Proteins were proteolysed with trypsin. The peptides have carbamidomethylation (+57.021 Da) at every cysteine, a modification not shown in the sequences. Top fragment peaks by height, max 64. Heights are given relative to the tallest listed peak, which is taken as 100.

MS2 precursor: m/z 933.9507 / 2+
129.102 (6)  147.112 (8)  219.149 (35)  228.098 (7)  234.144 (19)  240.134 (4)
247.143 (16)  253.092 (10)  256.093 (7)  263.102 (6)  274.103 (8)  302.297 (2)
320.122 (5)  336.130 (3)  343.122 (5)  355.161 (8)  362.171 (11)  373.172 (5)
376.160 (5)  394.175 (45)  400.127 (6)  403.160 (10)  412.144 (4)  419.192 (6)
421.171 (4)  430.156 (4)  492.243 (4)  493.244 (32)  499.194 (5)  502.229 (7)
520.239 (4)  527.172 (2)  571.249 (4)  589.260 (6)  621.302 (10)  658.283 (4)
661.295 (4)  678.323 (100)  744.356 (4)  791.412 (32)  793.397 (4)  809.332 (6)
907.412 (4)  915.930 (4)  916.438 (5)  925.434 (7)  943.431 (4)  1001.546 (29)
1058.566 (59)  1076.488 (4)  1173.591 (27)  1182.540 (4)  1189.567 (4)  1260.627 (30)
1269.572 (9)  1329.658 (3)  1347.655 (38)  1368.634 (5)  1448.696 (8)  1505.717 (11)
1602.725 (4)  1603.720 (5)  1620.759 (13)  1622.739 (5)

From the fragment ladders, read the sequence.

Charge 2+ and m/z 933.9507 put the neutral mass of the precursor at 1865.887 Da.

The y-ion series, read from the C-terminus, with a start of 19.018 (water plus a proton):
y1 147.112: +128.094 = K
y2 234.144: +87.032 = S
y3 394.175: +160.031 = C(+57.02)
y4 493.244: +99.069 = V
y5 621.302: +128.058 = Q
y6 678.323: +57.021 = G
y7 791.412: +113.089 = L/I
y9 1001.546: +210.134 = a gap that could be L/I + P
y10 1058.566: +57.020 = G
y11 1173.591: +115.025 = maybe D
y12 1260.627: +87.036 = S
y13 1347.655: +87.028 = S
y14 1448.696: +101.041 = T
y15 1505.717: +57.021 = G
y16 1620.759: +115.042 = D
Mass difference, last y ion to MH+: 246.14 = a gap that could be F + V

Reading from the N-terminal end, the b series starts at a proton (1.007):
b2 247.143: +246.136 = a gap that could be F + V
b3 362.171: +115.028 = D
b4 419.192: +57.021 = G
b5 520.239: +101.047 = T
b(n) 809.332: +289.093 = a gap that could be C(+57.02) + E
b(n) 1076.488: +267.156 = residues left unassigned
b(n) 1189.567: +113.079 = L/I

Putting the steps together: (246.136 Da)DGTSS(115.025 Da)G(210.134 Da)LGQVCSK. This is not a full sequence. Read L as L or I.

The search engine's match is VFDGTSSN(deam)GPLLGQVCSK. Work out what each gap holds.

246.136 Da is VF, whose residues add up to 246.137.
115.025 Da is N(deam), whose residues add up to 115.027.
210.134 Da is PL, whose residues add up to 210.137.
The whole peptide comes to 1865.883 Da, against 1865.887 measured.

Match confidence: 99%
Peak assignments:
y6	678.323
y10	1058.566
y3	394.175
y13	1347.655
a2	219.149
y7	791.412
y4	493.244
y12	1260.627
y9	1001.546
y11	1173.591
y2	234.144
b2	247.143
y16	1620.759
b3	362.171
y15	1505.717
y5	621.302
y14	1448.696
internal-DGT	274.103
y1	147.112
internal-DGT-H2O	256.093
b5-H2O	502.229
precursor-NH3++	925.434
b6-H2O	589.260
y1-H2O	129.102
internal-FD	263.102
b4	419.192
b8	809.332
internal-FDG	320.122
y3-H2O	376.160
y16-NH3	1603.720
a5	492.243
b5	520.239
internal-FDGT	421.171
b11	1076.488
y15-H2O++	744.356
b12	1189.567
y6-NH3	661.295
y13-H2O	1329.658